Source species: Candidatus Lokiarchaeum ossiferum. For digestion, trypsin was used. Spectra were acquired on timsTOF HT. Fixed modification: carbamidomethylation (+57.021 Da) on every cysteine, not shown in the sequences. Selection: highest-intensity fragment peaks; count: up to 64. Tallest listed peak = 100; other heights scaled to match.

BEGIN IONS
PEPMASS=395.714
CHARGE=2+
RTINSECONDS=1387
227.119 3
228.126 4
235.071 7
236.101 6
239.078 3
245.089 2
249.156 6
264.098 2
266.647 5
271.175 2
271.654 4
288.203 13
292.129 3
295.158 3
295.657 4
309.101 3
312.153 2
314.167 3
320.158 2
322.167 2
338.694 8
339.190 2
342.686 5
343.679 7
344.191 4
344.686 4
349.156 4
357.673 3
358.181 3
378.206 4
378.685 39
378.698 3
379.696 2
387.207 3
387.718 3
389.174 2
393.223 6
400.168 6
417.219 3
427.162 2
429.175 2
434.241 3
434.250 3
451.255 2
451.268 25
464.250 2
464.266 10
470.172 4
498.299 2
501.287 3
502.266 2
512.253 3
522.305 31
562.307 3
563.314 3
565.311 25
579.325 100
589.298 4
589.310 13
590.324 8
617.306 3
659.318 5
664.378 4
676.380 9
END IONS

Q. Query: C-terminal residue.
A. Arginine (R).

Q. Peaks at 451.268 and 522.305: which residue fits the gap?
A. The distance between the peaks is 71.037, which fits the residue mass of alanine (A), 71.037.

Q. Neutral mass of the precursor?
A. A neutral mass of 789.413 Da follows from (m/z − 1.00728) × 2.

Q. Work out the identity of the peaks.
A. 288.203 y2; 451.268 y3; 522.305 y4; 579.325 y5; 676.380 y6; 338.694 y6^2+; 271.175 y2-NH3; 434.241 y3-NH3; 562.307 y5-NH3; 387.207 prec-NH3^2+; 292.129 int(GAY); 502.266 int(PGAYL)

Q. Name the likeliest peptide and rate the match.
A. NPGAYLR
Conf.: confident

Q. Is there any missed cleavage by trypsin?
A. None present.

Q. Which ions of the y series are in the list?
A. y2, y3, y4, y5 and y6.

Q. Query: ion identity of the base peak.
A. The ion observed at m/z 579.325 is y5. It represents the last 5 residues (GAYLR), charge 1+.

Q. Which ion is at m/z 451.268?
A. The peak at m/z 451.268 belongs to y3, i.e. the last 3 residues (YLR), charge 1+.